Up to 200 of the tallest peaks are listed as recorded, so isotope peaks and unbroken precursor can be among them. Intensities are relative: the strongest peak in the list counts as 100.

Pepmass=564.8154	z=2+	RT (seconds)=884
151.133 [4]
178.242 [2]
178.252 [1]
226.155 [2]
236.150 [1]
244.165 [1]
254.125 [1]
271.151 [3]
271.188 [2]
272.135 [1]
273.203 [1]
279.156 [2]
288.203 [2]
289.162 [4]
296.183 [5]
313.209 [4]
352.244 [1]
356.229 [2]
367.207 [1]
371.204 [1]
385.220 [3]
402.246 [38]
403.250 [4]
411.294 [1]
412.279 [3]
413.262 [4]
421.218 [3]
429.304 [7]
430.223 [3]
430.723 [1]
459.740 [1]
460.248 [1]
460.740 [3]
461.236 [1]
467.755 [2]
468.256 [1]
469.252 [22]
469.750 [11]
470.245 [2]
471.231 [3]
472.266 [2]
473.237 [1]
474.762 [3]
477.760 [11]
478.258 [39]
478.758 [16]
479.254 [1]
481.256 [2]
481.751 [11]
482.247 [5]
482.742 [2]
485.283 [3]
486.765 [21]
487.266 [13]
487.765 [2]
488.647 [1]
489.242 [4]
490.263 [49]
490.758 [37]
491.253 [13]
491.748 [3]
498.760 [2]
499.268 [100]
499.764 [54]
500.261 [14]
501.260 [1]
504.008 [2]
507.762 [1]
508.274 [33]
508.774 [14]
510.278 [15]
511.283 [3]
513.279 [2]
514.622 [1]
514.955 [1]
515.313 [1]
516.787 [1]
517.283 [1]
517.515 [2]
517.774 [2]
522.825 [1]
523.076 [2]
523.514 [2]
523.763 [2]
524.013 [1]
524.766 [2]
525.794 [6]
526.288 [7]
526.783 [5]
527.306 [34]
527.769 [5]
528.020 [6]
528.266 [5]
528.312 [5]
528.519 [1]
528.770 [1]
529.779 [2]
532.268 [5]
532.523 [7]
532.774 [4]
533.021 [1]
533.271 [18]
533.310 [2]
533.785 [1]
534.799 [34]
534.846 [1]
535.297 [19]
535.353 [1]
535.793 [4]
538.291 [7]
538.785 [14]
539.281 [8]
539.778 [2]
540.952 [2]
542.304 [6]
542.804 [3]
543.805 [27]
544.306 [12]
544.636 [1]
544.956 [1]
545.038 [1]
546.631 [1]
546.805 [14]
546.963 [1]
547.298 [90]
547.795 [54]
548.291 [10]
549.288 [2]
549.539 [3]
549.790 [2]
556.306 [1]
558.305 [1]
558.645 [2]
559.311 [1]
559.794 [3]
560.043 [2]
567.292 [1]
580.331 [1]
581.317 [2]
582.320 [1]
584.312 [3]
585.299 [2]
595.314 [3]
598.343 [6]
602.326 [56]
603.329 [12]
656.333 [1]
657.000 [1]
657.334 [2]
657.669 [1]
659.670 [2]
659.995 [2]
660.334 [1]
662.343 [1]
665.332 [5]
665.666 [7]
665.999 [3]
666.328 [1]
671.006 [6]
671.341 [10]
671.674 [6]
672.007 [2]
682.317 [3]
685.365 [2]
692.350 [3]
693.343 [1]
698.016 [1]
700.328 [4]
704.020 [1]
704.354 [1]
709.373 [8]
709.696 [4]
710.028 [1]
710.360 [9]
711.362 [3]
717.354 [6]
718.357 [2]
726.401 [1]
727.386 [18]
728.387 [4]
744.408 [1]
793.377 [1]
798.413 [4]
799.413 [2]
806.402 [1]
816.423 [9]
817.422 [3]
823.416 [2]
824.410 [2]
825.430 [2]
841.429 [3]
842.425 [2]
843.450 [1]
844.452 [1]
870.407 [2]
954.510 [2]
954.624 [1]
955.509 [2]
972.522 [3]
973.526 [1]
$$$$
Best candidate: RRVDAENRL - confident
Modifications: none; Formula: C45H81N19O15; Precursor mass error: +0.3 ppm; Cleavages seen: 8 of 8; Protein match: Prelamin-A/C (LMNA, P02545); Neutral mass: 1127.616 Da; Order not fixed by the main ion series: none
Annotated peaks: 271.15 int. NR, 288.20 y2, 296.18 b2-17, 313.21 b2, 371.20 int. RVD, 385.22 y3-17, 402.25 y3, 403.25 y3 isotope, 412.28 b3, 421.22 b7^2, 471.23 int. AENR, 477.76 y8-18^2, 486.77 y8^2, 487.27 y8^2 isotope, 487.77 y8^2 2nd isotope, 490.26 b8-18^2, 490.76 b8-17^2, 499.27 b8^2, 510.28 b4-17, 511.28 b4-17 isotope, 513.28 y4-18, 527.31 b4, 556.31 precursor-17^2, 580.33 b5-18, 581.32 b5-17, 582.32 b5-17 isotope, 584.31 y5-18, 585.30 y5-17, 598.34 b5, 602.33 y5, 603.33 y5 isotope, 700.33 y6-17, 709.37 b6-18, 710.36 b6-17, 711.36 b6-17 isotope, 717.35 y6, 718.36 y6 isotope, 727.39 b6, 728.39 b6 isotope, 798.41 y7-18, 799.41 y7-18 isotope, 816.42 y7, 817.42 y7 isotope, 823.42 b7-18, 841.43 b7, 842.43 b7 isotope, 954.51 y8-18, 955.51 y8-18 isotope, 972.52 y8, 973.53 y8 isotope

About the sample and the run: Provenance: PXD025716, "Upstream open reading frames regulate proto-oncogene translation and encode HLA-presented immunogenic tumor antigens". The sample comes from Homo sapiens. Sample conditions: material: CD34-enriched hematopoietic progenitor cells from mobilized blood; clinical group: benign (no hematological malignancy); extract: HLA class I peptides (W6/32 immunoaffinity); method: nano-LC-MS/MS, Orbitrap Fusion Lumos, CID, positive. Note that the peptides were measured with no protease digestion. The method of fragmentation was CID.